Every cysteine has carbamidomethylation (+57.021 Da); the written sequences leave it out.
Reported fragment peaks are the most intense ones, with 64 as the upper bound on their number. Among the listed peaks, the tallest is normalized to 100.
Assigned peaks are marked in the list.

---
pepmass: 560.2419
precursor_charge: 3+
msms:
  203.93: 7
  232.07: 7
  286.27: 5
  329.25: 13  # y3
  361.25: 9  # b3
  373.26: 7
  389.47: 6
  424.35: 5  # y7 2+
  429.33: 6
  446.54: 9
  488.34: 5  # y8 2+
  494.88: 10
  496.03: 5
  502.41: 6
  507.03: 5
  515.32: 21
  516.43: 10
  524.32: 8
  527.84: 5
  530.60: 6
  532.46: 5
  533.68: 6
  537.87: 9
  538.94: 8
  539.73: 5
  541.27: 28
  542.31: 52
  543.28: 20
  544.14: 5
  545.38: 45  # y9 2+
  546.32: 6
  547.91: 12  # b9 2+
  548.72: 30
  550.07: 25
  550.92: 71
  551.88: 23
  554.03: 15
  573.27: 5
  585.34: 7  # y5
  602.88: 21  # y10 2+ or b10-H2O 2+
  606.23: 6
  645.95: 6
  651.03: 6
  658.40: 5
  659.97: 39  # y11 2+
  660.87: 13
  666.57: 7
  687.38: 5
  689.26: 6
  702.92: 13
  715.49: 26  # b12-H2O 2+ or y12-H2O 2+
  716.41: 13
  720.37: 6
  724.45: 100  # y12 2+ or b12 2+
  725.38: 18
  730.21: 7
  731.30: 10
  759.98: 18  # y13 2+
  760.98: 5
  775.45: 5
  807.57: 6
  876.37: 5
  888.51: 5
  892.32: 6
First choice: CAENDNQMMQKPGR - 99%
PTMs: only the fixed ones | Formula: C64H107N23O24S3 | Bond coverage: 7 of 13 | Precursor neutral mass: 1677.704 Da | Order not shown by the fragments: A2-E3, N4-D5, Q10-K11, P12-R14

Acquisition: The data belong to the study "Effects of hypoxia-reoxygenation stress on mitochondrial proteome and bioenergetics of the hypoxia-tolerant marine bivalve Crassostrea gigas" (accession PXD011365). Species sampled: Magallana gigas. The study asks how hypoxia-reoxygenation stress changes mitochondrial function and the mitochondrial proteome and phosphoproteome of the hypoxia-tolerant Pacific oyster. Gill mitochondria from oysters exposed to normoxia (control), 24 h hypoxia, or hypoxia followed by 1 h reoxygenation were analysed. Total mitochondrial proteome (n=3 per condition) and phosphoprotein-enriched fractions (n=5 per condition) were measured. The sample: material: gill mitochondria; extract: phosphoprotein-enriched mitochondrial proteins. Proteins were subjected to digestion with trypsin. Low-resolution MS/MS; allow 0.5 m/z on fragment masses.